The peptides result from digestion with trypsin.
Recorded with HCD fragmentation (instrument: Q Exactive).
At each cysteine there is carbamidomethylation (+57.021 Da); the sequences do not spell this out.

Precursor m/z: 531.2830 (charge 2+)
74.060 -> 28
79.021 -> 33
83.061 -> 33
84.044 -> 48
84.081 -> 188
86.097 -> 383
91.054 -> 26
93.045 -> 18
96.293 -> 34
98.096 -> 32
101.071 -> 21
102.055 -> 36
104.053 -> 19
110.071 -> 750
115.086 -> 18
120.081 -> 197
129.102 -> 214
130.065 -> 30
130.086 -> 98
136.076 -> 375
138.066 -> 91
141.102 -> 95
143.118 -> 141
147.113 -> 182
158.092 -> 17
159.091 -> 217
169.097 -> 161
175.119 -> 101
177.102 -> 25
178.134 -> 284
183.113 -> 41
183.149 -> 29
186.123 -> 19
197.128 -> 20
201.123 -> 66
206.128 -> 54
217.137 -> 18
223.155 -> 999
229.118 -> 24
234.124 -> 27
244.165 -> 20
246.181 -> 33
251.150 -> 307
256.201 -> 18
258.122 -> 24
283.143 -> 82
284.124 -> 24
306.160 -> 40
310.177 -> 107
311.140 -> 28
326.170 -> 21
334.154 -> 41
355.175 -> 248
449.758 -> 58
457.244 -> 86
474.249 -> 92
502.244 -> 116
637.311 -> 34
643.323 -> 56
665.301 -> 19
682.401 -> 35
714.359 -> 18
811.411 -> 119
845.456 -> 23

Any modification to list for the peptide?
No modifications to list.

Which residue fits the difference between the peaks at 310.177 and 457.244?
The gap equals 147.067 and corresponds to phenylalanine (F), which has a residue mass of 147.068.

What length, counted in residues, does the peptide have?
Residue count: 8.

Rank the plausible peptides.
* HIPAWFYK (confidence 99%)

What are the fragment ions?
147.113 -> y(1) +K; 310.177 -> y(2) +Y; 457.244 -> y(3) +F; 643.323 -> y(4) +W; 714.359 -> y(5) +A; 811.411 -> y(6) +P; 251.150 -> b(2) +HI; 129.102 -> y(1)-18; 130.086 -> y(1)-17; 223.155 -> a(2); 141.102 -> internal-PA-28; 169.097 -> internal-PA; 258.122 -> internal-AW; 283.143 -> internal-FY-28; 306.160 -> internal-WF-28; 311.140 -> internal-FY; 334.154 -> internal-WF; 355.175 -> internal-PAW; 502.244 -> internal-PAWF; 84.081 -> K-17 immonium; 86.097 -> L/I immonium; 110.071 -> H immonium; 120.081 -> F immonium; 136.076 -> Y immonium; 159.091 -> W immonium

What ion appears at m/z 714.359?
m/z 714.359 is y(5): the last 5 residues (AWFYK), charge 1+.

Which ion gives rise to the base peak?
Peak m/z 223.155 -> a(2): the first 2 residues (HI), charge 1+, minus CO.